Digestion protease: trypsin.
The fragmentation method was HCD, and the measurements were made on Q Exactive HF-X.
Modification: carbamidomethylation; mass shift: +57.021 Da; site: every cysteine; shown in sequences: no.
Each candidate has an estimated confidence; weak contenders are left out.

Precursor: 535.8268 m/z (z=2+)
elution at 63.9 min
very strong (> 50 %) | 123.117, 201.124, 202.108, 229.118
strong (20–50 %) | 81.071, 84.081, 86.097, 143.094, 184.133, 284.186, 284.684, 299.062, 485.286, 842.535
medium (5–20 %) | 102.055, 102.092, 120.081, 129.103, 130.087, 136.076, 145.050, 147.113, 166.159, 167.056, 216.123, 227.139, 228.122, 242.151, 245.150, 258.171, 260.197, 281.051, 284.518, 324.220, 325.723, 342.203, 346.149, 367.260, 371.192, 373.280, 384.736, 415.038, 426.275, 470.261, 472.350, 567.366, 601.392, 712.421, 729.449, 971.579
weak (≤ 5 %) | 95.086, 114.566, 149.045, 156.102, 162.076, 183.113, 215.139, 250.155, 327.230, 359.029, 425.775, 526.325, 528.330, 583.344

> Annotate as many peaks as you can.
{"Imm-K-NH3": 84.081, "Imm-L/I": 86.097, "Imm-E": 102.055, "y1-H2O": 129.103, "y1-NH3": 130.087, "y1": 147.113, "a2": 201.124, "b2": 229.118, "y2": 260.197, "b3": 342.203, "internal ELQ": 371.192, "y3": 373.280, "b4": 470.261, "y4": 472.350, "y5": 601.392, "y6-NH3": 712.421, "y6": 729.449, "y7": 842.535, "y8": 971.579}

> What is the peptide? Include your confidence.
VELQEVLLK
Probability: 0.99